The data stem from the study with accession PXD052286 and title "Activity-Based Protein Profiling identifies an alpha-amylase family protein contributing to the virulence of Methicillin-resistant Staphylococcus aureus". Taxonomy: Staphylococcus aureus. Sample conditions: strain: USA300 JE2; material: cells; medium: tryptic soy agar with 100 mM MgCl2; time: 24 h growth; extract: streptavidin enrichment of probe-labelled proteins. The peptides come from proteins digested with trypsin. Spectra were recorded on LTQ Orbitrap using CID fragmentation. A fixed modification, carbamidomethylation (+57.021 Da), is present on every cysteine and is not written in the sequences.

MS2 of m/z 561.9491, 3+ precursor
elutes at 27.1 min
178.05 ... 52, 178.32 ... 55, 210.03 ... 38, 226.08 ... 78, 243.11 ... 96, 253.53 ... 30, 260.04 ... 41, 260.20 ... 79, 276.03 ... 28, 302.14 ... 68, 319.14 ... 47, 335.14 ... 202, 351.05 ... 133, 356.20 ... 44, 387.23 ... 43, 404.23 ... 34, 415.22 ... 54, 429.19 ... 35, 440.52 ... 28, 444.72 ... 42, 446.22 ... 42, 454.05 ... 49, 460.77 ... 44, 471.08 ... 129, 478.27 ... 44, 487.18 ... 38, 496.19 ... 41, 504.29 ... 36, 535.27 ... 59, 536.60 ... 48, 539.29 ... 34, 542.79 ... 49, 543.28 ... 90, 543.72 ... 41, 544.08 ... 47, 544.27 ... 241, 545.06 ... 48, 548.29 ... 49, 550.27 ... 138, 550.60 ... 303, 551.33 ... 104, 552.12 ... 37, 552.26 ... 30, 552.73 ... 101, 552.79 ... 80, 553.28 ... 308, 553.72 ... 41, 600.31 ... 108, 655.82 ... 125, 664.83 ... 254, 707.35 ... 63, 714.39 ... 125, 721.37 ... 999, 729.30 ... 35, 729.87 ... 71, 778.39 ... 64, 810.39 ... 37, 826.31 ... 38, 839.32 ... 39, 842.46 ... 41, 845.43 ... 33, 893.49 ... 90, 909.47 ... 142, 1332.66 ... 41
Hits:
- NQIEDELQYPGHIK | secure
Mods: none; Chemical formula: C74H114N20O25; Bonds covered: 9 of 13; Observed mass: 1682.825 Da
Assignments:
m/z 260.20: y2
m/z 551.33: y5
m/z 714.39: y6
m/z 842.46: y7
m/z 478.27: y8²⁺
m/z 542.79: y9²⁺
m/z 600.31: y10²⁺
m/z 664.83: y11²⁺
m/z 721.37: y12²⁺
m/z 243.11: b2
m/z 356.20: b3
m/z 729.30: b6
m/z 655.82: y11-H2O²⁺
m/z 226.08: b2-NH3